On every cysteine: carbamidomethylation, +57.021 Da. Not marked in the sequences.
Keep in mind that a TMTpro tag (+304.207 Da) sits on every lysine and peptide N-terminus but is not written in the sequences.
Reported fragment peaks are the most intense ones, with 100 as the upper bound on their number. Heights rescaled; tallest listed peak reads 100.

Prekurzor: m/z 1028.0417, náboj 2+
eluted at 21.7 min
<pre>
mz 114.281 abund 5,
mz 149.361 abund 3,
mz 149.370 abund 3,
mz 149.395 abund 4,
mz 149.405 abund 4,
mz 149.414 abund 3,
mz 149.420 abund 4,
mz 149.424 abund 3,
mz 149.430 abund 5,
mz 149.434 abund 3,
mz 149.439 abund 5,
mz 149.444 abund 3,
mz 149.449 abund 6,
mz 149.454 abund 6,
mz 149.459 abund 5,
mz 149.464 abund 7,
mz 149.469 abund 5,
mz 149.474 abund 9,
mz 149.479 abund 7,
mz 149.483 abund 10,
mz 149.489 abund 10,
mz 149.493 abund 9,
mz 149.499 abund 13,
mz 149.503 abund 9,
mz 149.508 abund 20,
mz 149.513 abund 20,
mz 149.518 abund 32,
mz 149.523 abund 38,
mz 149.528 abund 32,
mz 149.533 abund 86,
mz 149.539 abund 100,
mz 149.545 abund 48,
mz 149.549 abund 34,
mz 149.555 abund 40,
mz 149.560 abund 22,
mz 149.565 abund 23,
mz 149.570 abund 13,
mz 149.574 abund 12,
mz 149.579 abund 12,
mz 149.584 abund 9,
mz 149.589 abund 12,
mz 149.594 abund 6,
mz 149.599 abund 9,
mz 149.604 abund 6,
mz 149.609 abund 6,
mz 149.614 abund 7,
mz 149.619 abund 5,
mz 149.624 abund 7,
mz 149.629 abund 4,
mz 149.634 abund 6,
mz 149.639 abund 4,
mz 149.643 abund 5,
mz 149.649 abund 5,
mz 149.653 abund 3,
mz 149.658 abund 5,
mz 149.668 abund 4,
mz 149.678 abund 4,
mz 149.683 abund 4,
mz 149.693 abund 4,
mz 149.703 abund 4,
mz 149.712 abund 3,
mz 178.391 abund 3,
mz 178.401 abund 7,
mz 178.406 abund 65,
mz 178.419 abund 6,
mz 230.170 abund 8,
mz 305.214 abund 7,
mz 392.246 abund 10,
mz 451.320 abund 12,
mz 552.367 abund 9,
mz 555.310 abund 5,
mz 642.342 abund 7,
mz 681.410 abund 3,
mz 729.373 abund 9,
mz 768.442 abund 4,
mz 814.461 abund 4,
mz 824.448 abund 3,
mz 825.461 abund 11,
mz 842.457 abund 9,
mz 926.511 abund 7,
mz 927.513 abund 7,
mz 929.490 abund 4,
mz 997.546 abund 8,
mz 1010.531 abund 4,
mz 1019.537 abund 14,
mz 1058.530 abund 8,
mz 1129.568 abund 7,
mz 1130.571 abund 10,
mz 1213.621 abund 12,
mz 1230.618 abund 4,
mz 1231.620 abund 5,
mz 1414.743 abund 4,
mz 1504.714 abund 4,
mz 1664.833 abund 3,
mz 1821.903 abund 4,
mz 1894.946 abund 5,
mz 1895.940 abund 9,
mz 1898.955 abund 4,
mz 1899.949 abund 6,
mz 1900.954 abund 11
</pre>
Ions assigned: 451.320 is y1 | 552.367 is y2 | 681.410 is y3 | 768.442 is y4 | 825.461 is y5 | 926.511 is y6 | 997.546 is y7 | 1213.621 is y9 | 392.246 is b1 | 555.310 is b2 | 642.342 is b3 | 729.373 is b4 | 842.457 is b5 | 929.490 is b6 | 1058.530 is b7 | 1129.568 is b8 | 1230.618 is b9 | 824.448 is b5-H2O | 814.461 is a5 | 305.214 is whole tag | 927.513 is y6 iso1 | 1130.571 is b8 iso1 | 1231.620 is b9 iso1
Putative IDs:
1. SYSSISEATGSETK, 0.90
Modified residues: only the fixed ones
Calculated mass: 2054.0665 Da
Explained intensity: 15%
Protein match: Platelet-activating factor acetylhydrolase IB subunit beta (PAFAH1B1, P43034)
Position in protein: 289-302
Precursor neutral mass: 2054.069 Da

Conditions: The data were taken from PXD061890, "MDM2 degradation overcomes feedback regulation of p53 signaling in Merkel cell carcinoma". The biological material was derived from Homo sapiens. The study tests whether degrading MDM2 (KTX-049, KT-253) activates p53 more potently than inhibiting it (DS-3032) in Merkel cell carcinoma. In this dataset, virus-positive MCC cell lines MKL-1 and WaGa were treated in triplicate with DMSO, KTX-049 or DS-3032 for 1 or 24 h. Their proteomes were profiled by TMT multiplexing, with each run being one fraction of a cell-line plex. The sample was digested using trypsin. Mass spectrometer Orbitrap Fusion Lumos, fragmentation HCD.